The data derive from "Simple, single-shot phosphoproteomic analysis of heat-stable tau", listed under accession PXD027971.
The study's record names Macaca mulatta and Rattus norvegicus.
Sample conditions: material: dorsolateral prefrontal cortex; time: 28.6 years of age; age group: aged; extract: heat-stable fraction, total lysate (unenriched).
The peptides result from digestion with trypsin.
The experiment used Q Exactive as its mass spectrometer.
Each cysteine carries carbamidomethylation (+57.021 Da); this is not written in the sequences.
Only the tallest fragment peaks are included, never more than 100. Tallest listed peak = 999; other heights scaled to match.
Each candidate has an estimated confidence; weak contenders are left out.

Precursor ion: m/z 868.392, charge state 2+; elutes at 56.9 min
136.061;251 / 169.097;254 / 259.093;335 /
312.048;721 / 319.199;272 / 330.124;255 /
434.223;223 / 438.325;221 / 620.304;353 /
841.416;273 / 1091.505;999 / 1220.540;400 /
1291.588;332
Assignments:
169.10  b2-H2O
259.09  int(EE)
319.20  y3
434.22  y4
620.30  y5
1091.51  y9
1220.54  y10
1291.59  y11
Possible identities:
1) VSEEAESQQQWDTAK - very likely
Modifications: none
Bond coverage: 6 of 14
Measured neutral mass: 1734.769 Da